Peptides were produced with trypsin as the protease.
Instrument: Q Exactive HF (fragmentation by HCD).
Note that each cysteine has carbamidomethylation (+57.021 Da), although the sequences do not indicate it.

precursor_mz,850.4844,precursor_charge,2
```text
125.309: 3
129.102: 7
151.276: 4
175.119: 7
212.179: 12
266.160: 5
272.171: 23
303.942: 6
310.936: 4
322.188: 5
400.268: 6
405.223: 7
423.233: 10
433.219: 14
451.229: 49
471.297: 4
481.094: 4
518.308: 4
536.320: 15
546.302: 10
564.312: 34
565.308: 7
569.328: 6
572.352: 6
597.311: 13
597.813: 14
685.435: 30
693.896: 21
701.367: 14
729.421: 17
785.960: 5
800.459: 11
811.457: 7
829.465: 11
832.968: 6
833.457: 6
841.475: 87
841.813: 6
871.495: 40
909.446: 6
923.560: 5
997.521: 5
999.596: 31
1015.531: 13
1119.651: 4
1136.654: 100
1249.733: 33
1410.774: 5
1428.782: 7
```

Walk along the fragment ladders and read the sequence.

Precursor (2+) at m/z 850.4844: neutral mass 1698.954 Da.

The y ions, taken from the C-terminus, build up from water plus a proton (19.018):
y1 175.119: +156.101 = R
y2 272.171: +97.052 = P
y3 400.268: +128.097 = K
y4 471.297: +71.029 = A
y5 572.352: +101.055 = T
y6 685.435: +113.083 = L/I
y7 800.459: +115.024 = D
y8 871.495: +71.036 = A
y9 999.596: +128.101 = K
y10 1136.654: +137.058 = H
y11 1249.733: +113.079 = L/I
Final y -> MH+: 450.23 = residues left unassigned

Start at 1.007 (a proton) and follow the b series from the N-terminus:
b? 451.229: +450.222 = residues left unassigned
b? 564.312: +113.083 = L/I
b? 701.367: +137.055 = H
b? 829.465: +128.098 = K
b? 1015.531: +186.066 = perhaps W, or A + D, or E + G (order unknown)
b? 1428.782: +413.251 = residues left unassigned
Taking water and the last b ion from MH+ leaves 253.17 = perhaps P + R (order unknown)

Result: [450.222]LHKADLTAKPR, incomplete where a mass is shown. Each L may be isoleucine.

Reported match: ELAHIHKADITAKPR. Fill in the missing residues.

450.222: ELAH, 450.223 by calculation
Its calculated mass is 1698.953 Da, and the precursor gives 1698.954.

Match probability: 99%
Fragment annotation:
| m/z | ion |
|---|---|
| 175.119 | y1 |
| 266.160 | internal-HK |
| 272.171 | y2 |
| 322.188 | internal-LAH |
| 400.268 | y3 |
| 423.233 | a4 |
| 433.219 | b4-H2O |
| 451.229 | b4 |
| 471.297 | y4 |
| 536.320 | a5 |
| 546.302 | b5-H2O |
| 564.312 | b5 |
| 572.352 | y5 |
| 685.435 | y6 |
| 693.896 | y12^2 |
| 701.367 | b6 |
| 729.421 | y13^2 |
| 785.960 | y14^2 |
| 800.459 | y7 |
| 811.457 | b7-H2O |
| 829.465 | b7 |
| 841.475 | precursor-H2O^2 |
| 871.495 | y8 |
| 997.521 | b9-H2O |
| 999.596 | y9 |
| 1015.531 | b9 |
| 1136.654 | y10 |
| 1249.733 | y11 |
| 1410.774 | b13-H2O |
| 1428.782 | b13 |